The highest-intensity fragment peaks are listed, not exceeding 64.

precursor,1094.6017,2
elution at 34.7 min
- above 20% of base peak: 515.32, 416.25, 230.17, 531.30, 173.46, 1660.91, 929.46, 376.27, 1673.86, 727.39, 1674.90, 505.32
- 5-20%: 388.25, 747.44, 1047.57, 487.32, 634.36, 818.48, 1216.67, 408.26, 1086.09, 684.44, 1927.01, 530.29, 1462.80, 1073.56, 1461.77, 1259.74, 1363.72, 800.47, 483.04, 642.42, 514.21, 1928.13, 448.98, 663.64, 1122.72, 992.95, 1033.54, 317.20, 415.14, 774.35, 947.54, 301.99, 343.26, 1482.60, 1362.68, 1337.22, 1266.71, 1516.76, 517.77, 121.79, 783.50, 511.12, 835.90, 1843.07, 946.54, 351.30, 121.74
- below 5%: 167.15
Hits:
- [TMT6plex]-WVPDSDVITQALEEK[TMT6plex] [high]
Formula: C93[13C]8H160N20[15N]2O31; Theoretical neutral mass: 2187.1829 Da; Bonds covered: 11 of 14; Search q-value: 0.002
Peak assignments:
b2	515.32
b1	416.25
cleaved tag	230.17
b6	929.46
y1	376.27
y13	1673.86
b4	727.39
y2	505.32
a1	388.25
y4	747.44
y7	1047.57
a2	487.32
y3	634.36
y5	818.48
parent-17^2+	1086.09
y9	1259.74
y5-18	800.47
internal-PDSDV	514.21
internal-PDSD	415.14
y6 13C	947.54
y6	946.54

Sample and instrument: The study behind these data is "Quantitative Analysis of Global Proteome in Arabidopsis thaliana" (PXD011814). The sample is from Arabidopsis thaliana. The sample: material: seedling. Proteins were cut into peptides with trypsin. Note that the data were acquired on Q Exactive with HCD fragmentation.